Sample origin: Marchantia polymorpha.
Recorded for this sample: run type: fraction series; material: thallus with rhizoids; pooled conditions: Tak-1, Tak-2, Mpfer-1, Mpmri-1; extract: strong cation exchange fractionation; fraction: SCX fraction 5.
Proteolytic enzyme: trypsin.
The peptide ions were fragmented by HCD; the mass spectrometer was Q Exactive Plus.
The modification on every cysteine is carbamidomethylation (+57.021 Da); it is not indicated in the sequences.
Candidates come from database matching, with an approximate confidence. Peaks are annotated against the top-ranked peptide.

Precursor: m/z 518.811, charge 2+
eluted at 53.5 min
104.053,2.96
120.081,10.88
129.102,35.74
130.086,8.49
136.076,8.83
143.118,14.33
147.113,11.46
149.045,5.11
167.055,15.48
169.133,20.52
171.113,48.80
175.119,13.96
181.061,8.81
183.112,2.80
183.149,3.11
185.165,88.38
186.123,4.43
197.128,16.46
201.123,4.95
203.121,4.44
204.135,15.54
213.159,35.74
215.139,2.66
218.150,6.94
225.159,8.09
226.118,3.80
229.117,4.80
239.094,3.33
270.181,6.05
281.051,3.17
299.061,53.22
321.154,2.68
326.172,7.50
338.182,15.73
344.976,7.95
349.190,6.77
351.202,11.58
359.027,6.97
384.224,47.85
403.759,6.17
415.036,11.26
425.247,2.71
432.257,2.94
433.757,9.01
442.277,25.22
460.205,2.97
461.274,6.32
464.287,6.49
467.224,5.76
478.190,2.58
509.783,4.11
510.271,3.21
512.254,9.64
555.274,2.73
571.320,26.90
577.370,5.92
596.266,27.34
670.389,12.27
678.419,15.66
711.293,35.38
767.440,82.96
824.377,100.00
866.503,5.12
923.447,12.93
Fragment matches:
  175.119 y1 +R
  442.277 y4 +PAV
  571.320 y5 +E
  670.389 y6 +V
  767.440 y7 +P
  384.224 y7^2
  866.503 y8 +V
  433.757 y8^2
  171.113 b2 +VA
  270.181 b3 +V
  425.247 y4-NH3
  143.118 a2
  326.172 internal PVE
Match: VAVPVEPAVR 99%
Modifications: none
Chemical formula: C47H81N13O13
Monoisotopic mass: 1035.6077 Da
Bonds covered: 6 of 9
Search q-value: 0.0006
Observed mass: 1035.607 Da
Order not fixed by the main ion series: V1-A2, P7-V9